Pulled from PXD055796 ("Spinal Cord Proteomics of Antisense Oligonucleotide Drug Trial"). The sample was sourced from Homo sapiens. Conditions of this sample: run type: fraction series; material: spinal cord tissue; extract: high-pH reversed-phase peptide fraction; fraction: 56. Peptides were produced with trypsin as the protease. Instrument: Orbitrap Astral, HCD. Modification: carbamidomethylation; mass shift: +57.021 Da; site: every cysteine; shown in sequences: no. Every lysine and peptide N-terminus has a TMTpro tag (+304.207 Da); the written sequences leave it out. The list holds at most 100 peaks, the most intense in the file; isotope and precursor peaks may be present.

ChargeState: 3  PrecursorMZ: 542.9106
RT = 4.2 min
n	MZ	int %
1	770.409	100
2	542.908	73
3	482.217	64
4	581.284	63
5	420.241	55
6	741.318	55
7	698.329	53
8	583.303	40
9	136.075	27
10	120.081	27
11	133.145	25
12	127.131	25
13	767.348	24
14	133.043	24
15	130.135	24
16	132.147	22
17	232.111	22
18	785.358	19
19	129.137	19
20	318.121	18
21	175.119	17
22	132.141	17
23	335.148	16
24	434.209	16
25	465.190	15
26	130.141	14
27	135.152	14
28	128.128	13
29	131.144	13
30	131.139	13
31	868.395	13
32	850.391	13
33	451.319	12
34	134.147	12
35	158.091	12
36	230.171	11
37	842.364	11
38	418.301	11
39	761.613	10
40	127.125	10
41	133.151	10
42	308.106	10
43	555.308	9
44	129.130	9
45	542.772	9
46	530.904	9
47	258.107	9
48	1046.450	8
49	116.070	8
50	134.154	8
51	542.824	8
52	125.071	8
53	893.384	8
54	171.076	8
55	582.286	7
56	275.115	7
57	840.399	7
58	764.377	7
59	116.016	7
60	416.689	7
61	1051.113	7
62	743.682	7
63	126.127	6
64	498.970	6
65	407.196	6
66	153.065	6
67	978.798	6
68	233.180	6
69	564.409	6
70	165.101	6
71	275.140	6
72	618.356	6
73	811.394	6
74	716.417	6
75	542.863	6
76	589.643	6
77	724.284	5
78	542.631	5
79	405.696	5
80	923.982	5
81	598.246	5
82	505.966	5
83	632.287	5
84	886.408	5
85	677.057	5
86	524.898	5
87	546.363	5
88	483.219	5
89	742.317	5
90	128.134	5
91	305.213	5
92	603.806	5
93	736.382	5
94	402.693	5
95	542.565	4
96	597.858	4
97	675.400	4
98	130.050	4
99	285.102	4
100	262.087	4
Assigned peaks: y1 at 175.119, y2 at 335.148, y3 at 482.217, y4 at 581.284, y5 at 741.318, y6 at 842.364, b1 at 420.241, b2 at 583.303, b3 at 698.329, b4 at 785.358, b5 at 886.408, b6 at 1046.450, y1-17 at 158.091, y2-17 at 318.121, y3-17 at 465.190, y5-17 at 724.284, b4-18 at 767.348, b5-18 at 868.395, a2 at 555.308, precursor^3+ at 542.908, int. TC at 262.087, int. FC at 308.106, imm F at 120.081, imm C(cam) at 133.043, imm Y at 136.075, cleaved tag at 305.213, reporter ion at 126.127, reporter ion at 127.125, reporter ion at 127.131, reporter ion at 128.128, reporter ion at 128.134, reporter ion at 129.130, reporter ion at 129.137, reporter ion at 130.135, reporter ion at 130.141, reporter ion at 131.139, reporter ion at 131.144, reporter ion at 132.141, reporter ion at 132.147, reporter ion at 133.145, reporter ion at 133.151, reporter ion at 134.147, reporter ion at 134.154, reporter ion at 135.152, y3 iso1 at 483.219, y4 iso1 at 582.286, y5 iso1 at 742.317
Sequence: DYDSTCVFCR
Match confidence: 0.99
Next best: -
Molecular formula: C62[13C]7H104N16[15N]2O23S2
Calculated monoisotopic mass: 1625.7139 Da
Mass error: -2.4 ppm
Intensity explained: 67%
Bonds covered: 9 of 9
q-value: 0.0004
Measured neutral mass: 1625.710 Da